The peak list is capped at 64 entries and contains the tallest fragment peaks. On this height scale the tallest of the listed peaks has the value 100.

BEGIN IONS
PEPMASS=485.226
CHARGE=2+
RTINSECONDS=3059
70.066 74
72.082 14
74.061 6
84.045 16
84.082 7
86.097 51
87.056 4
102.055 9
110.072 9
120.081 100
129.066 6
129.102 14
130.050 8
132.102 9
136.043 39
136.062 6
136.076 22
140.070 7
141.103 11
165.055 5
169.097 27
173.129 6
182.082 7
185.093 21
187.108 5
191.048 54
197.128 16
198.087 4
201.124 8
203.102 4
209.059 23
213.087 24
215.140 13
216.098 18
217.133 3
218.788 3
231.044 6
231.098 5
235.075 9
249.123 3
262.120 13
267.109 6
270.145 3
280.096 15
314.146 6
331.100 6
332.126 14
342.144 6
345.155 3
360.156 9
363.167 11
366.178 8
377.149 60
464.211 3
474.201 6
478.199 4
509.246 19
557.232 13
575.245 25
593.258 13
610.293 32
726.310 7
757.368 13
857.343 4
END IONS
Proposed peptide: DPFTGGGRY (confidence 0.99)
Modifications: none
Elemental formula: C43H60N12O14
Monoisotopic mass: 968.4352 Da
Matched intensity: 43%
Bond coverage: 5 of 8
Measured neutral mass: 968.437 Da
Fragment ions: 120.081 (imm. F) | 70.066 (imm. P) | 610.293 (y6) | 575.245 (b6) | 213.087 (b2) | 136.076 (imm. Y) | 185.093 (a2) | 509.246 (y5) | 216.098 (int. TGG) | 593.258 (y6-NH3) | 757.368 (y7) | 557.232 (b6-H2O) | 363.167 (int. FTGG) | 360.156 (b3) | 182.082 (y1) | 74.061 (imm. T) | 342.144 (b3-H2O) | 198.087 (int. TGG-H2O)

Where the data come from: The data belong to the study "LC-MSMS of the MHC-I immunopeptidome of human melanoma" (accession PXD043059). Source organism: Homo sapiens. Experimental condition: extract: MHC class I immunoprecipitated peptides. The analysis was done without digesting the sample with a protease. Instrument: orbitrap.